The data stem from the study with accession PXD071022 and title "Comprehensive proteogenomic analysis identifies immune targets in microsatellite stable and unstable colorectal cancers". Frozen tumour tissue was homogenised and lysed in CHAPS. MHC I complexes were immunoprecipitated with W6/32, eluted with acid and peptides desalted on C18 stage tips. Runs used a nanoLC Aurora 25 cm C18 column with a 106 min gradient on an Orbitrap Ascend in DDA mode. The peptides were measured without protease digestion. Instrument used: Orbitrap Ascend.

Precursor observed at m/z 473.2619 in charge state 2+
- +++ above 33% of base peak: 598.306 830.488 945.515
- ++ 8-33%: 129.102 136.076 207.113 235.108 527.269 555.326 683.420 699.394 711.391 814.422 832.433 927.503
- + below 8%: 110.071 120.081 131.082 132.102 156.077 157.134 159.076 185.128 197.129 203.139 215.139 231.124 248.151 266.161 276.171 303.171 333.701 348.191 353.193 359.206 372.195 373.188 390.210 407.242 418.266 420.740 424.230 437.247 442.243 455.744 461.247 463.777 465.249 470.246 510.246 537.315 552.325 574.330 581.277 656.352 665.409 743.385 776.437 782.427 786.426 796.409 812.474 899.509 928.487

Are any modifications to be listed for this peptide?
No reportable modification.

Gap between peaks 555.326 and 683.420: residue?
The distance between the peaks is 128.094, which fits the residue mass of lysine (K), 128.095.

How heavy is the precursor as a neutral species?
Computed: 944.509 Da. Method: (m/z − 1.00728) × 2.

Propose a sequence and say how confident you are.
DFKHKSAL
Conf.: almost certain, 99%
Alternative assignments: nothing close

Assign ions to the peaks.
945.52 [p], 830.49 [y7], 235.11 [a2], 555.33 [y5], 683.42 [y6], 814.42 [b7], 418.27 [y4], 510.25 [b4-H2O], 812.47 [y7-H2O], 786.43 [a7], 656.35 [b5], 203.14 [y2], 796.41 [b7-H2O], 132.10 [y1], 120.08 [immonium F], 424.23 [internal HKSA], 743.39 [b6], 537.32 [y5-H2O], 110.07 [immonium H], 333.70 [y6-NH3++], 185.13 [y2-H2O], 372.20 [b6++], 353.19 [internal HKS], 373.19 [b3-H2O], 665.41 [y6-H2O]
Another precursor seems to contribute: YAIAGGRTH, 2+, precursor 473.25. Ions: 156.08 [y1], 348.19 [b3], 470.25 [y4], 527.27 [y5], 598.31 [y6], 711.39 [y7], 782.43 [y8]